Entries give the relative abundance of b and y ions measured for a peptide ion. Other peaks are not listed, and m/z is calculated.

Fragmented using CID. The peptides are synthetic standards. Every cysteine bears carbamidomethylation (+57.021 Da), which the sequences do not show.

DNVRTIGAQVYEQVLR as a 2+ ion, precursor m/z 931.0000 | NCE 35
485.247 [2] b4
515.330 [6] y4
644.373 [1] y5
699.378 [1] b6
807.436 [3] y6
816.465 [3] y14(2+)
827.437 [1] b8
873.487 [100] y15(2+)
906.504 [2] y7
955.496 [2] b9
1034.563 [2] y8
1054.564 [4] b10
1105.600 [3] y9
1162.621 [10] y10
1217.627 [2] b11
1275.706 [5] y11
1346.670 [7] b12
1376.753 [7] y12
1474.729 [1] b13
1573.797 [2] b14
1686.881 [3] b15

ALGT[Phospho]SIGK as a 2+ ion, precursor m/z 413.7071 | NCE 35
147.113 [2] y1
185.128 [29] b2
204.134 [7] y2
242.150 [1] b3
317.218 [2] y3
378.189 [16] y7(2+)
404.250 [26] y4
585.264 [2] y5
623.280 [2] b6
642.286 [100] y6
755.370 [1] y7

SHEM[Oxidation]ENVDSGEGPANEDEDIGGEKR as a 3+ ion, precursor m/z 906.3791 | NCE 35
303.214 [13] y2
330.195 [10] y6(2+)
354.141 [11] b3
387.709 [3] y7(2+)
422.169 [1] b7(2+)
432.257 [3] y3
452.230 [13] y8(2+)
489.278 [7] y4
501.176 [5] b4
509.744 [7] y9(2+)
546.299 [33] y5
574.265 [4] y10(2+)
616.230 [1] b11(2+)
630.219 [11] b5
631.286 [13] y11(2+)
644.741 [2] b12(2+)
659.383 [68] y6
693.267 [1] b13(2+)
715.331 [30] y13(2+)
728.786 [4] b14(2+)
744.262 [78] b6
774.410 [16] y7
785.807 [2] b15(2+)
808.363 [6] y15(2+)
836.874 [15] y16(2+)
843.330 [36] b7
850.329 [11] b16(2+)
880.390 [100] y17(2+)
937.904 [32] y18(2+)
958.357 [35] b8
972.363 [5] b18(2+)
987.438 [12] y19(2+)
1018.480 [29] y9
1029.877 [14] b19(2+)
1044.459 [18] y20(2+)
1045.389 [19] b9
1086.419 [4] b20(2+)
1102.411 [10] b10
1108.981 [15] y21(2+)
1147.523 [13] y10
1182.498 [31] y22(2+)
1207.962 [10] b23(2+)
1231.453 [38] b11
1247.020 [74] y23(2+)
1261.566 [16] y11
1272.009 [3] b24(2+)
1288.475 [16] b12
1315.549 [2] y24(2+)
1332.603 [3] y12
1429.655 [6] y13
1456.564 [5] b14
1486.677 [7] y14
1570.607 [2] b15
1672.741 [2] y16
1699.650 [1] b16
1759.773 [4] y17
1814.677 [4] b17

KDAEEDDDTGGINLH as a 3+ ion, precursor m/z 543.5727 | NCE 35
156.077 [14] y1
244.129 [3] b2
248.648 [3] y4(2+)
269.161 [8] y2
277.158 [5] y5(2+)
287.129 [2] b5(2+)
305.669 [17] y6(2+)
315.166 [3] b3
344.643 [3] b6(2+)
356.193 [22] y7(2+)
383.204 [46] y3
402.156 [5] b7(2+)
413.706 [8] y8(2+)
444.209 [18] b4
459.670 [12] b8(2+)
471.220 [25] y9(2+)
496.288 [32] y4
510.194 [100] b9(2+)
528.733 [11] y10(2+)
538.704 [3] b10(2+)
553.309 [42] y5
567.215 [23] b11(2+)
573.251 [8] b5
593.255 [5] y11(2+)
610.331 [74] y6
623.757 [29] b12(2+)
657.776 [22] y12(2+)
680.779 [23] b13(2+)
688.278 [8] b6
693.294 [8] y13(2+)
711.378 [8] y7
737.321 [26] b14(2+)
750.808 [29] y14(2+)
803.305 [9] b7
826.405 [3] y8
918.332 [11] b8
941.432 [3] y9
1019.380 [8] b9
1076.401 [2] b10
1133.423 [3] b11

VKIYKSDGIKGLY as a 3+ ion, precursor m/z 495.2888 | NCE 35
182.081 [3] y1
228.171 [6] b2
295.165 [1] y2
341.255 [3] b3
352.187 [3] y3
417.740 [6] b7(2+)
426.727 [1] y8(2+)
446.250 [8] b8(2+)
480.282 [18] y4
502.792 [1] b9(2+)
504.318 [1] b4
566.840 [2] b10(2+)
572.306 [16] y10(2+)
593.366 [5] y5
595.351 [3] b11(2+)
628.848 [100] y11(2+)
632.413 [4] b5
650.387 [8] y6
651.893 [16] b12(2+)
692.895 [12] y12(2+)
765.414 [1] y7
852.446 [4] y8

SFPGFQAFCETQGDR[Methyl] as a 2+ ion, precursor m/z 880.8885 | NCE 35
590.289 [2] y5
719.332 [1] y6
763.838 [100] y13(2+)
1026.431 [5] y8
1097.468 [5] y9
1225.527 [3] y10
1526.669 [1] y13

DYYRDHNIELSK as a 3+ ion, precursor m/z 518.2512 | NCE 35
234.145 [8] y2
279.098 [7] b2
347.229 [13] y3
352.203 [2] y6(2+)
357.148 [2] b5(2+)
420.732 [22] y7(2+)
425.678 [40] b6(2+)
476.271 [25] y4
478.246 [2] y8(2+)
482.699 [100] b7(2+)
539.241 [15] b8(2+)
556.296 [15] y9(2+)
589.356 [37] y5
598.262 [3] b4
603.762 [36] b9(2+)
637.828 [80] y10(2+)
660.304 [16] b10(2+)
703.398 [53] y6
713.289 [21] b5
719.360 [3] y11(2+)
840.457 [2] y7
850.348 [11] b6
964.391 [2] b7
1077.475 [2] b8

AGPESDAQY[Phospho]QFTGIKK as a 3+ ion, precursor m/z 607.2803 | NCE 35
532.762 [10] y8(2+)
632.310 [20] y10(2+)
689.824 [40] y11(2+)
733.340 [80] y12(2+)
797.861 [20] y13(2+)
837.364 [10] b15(2+)
846.387 [100] y14(2+)
874.898 [20] y15(2+)

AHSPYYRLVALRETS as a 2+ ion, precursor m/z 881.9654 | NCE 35
296.135 [20] b3
388.219 [2] y7(2+)
393.188 [2] b4
492.241 [16] y4
522.812 [2] y9(2+)
544.288 [8] b9(2+)
556.251 [4] b5
579.806 [16] b10(2+)
604.343 [4] y10(2+)
605.325 [16] y5
636.348 [8] b11(2+)
676.362 [34] y6
685.875 [4] y11(2+)
714.399 [72] b12(2+)
719.315 [8] b6
734.401 [80] y12(2+)
775.431 [30] y7
777.917 [80] y13(2+)
778.920 [86] b13(2+)
829.444 [100] b14(2+)
846.447 [36] y14(2+)
875.416 [6] b7
888.515 [18] y8
988.500 [6] b8
1044.616 [4] y9
1087.568 [32] b9
1158.605 [26] b10
1207.679 [4] y10
1271.690 [24] b11
1467.795 [8] y12
1554.828 [4] y13

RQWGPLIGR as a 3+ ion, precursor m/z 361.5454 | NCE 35
173.116 [12] y3(2+)
175.119 [4] y1
232.140 [44] y2
236.127 [3] b3(2+)
264.638 [39] b4(2+)
278.184 [100] y5(2+)
285.167 [6] b2
306.695 [9] y6(2+)
313.164 [35] b5(2+)
345.224 [80] y3
369.706 [42] b6(2+)
399.735 [28] y7(2+)
426.248 [48] b7(2+)
454.759 [3] b8(2+)
458.309 [27] y4
463.764 [3] y8(2+)
471.246 [7] b3
528.268 [55] b4
555.361 [42] y5
612.383 [2] y6
738.405 [11] b6

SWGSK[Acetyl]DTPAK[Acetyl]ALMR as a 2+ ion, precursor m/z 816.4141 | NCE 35
274.119 [7] b2
306.159 [4] y2
331.140 [2] b3
402.680 [3] b7(2+)
414.742 [3] y7(2+)
418.172 [2] b4
419.243 [13] y3
451.206 [2] b8(2+)
465.266 [3] y8(2+)
490.281 [29] y4
571.777 [7] b10(2+)
588.278 [10] b5
607.832 [5] y10(2+)
651.348 [15] y11(2+)
660.386 [24] y5
663.838 [3] b12(2+)
679.858 [37] y12(2+)
703.305 [21] b6
729.358 [6] b13(2+)
731.423 [11] y6
772.898 [15] y13(2+)
804.352 [19] b7
828.476 [100] y7
901.405 [6] b8
929.524 [39] y8
972.442 [4] b9
1044.551 [50] y9
1142.548 [18] b10
1213.585 [6] b11
1214.656 [12] y10
1301.688 [5] y11
1326.669 [8] b12
1358.710 [16] y12
1457.709 [10] b13

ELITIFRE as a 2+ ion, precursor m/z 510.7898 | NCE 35
148.060 [2] y1
243.134 [11] b2
304.162 [19] y2
333.184 [1] y5(2+)
356.218 [7] b3
389.727 [8] y6(2+)
437.263 [5] b7(2+)
446.269 [1] y7(2+)
451.230 [100] y3
457.266 [9] b4
564.314 [24] y4
570.350 [8] b5
665.362 [48] y5
717.418 [2] b6
778.446 [18] y6
873.519 [6] b7
891.530 [6] y7

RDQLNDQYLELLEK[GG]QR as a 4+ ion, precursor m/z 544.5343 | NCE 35
175.119 [2] y1
200.601 [3] b3(2+)
225.458 [3] y4(3+)
257.143 [10] b4(2+)
263.152 [1] y5(3+)
272.135 [7] b2
273.161 [3] y3(2+)
300.847 [2] y6(3+)
303.178 [4] y2
314.164 [15] b5(2+)
337.683 [5] y4(2+)
343.861 [3] y7(3+)
371.678 [17] b6(2+)
381.556 [6] y8(3+)
394.225 [10] y5(2+)
400.194 [52] b3
435.707 [23] b7(2+)
450.767 [12] y6(2+)
478.596 [12] y10(3+)
513.278 [47] b4
515.288 [31] y7(2+)
517.239 [56] b8(2+)
554.953 [12] y12(3+)
571.830 [100] y8(2+)
573.781 [4] b9(2+)
592.648 [5] y13(3+)
624.987 [5] b14(3+)
627.321 [20] b5
635.334 [5] y14(3+)
638.302 [22] b10(2+)
653.362 [88] y9(2+)
673.676 [5] y15(3+)
674.358 [13] y4
694.844 [90] b11(2+)
717.391 [24] y10(2+)
742.348 [10] b6
751.386 [7] b12(2+)
774.904 [47] y11(2+)
787.442 [6] y5
815.907 [5] b13(2+)
831.926 [41] y12(2+)
870.406 [11] b7
888.468 [1] y13(2+)
900.526 [1] y6
936.976 [1] b14(2+)

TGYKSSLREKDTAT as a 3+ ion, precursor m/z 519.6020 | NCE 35
159.076 [2] b2
191.103 [1] y2
292.150 [4] y3
322.140 [2] b3
407.177 [1] y4
410.712 [2] y7(2+)
447.246 [7] b8(2+)
450.235 [8] b4
467.254 [21] y8(2+)
510.770 [8] y9(2+)
511.767 [5] b9(2+)
537.267 [2] b5
554.286 [17] y10(2+)
575.814 [14] b10(2+)
618.333 [19] y11(2+)
624.299 [23] b6
633.328 [57] b11(2+)
664.315 [2] y6
683.852 [24] b12(2+)
699.865 [27] y12(2+)
719.370 [100] b13(2+)
728.376 [15] y13(2+)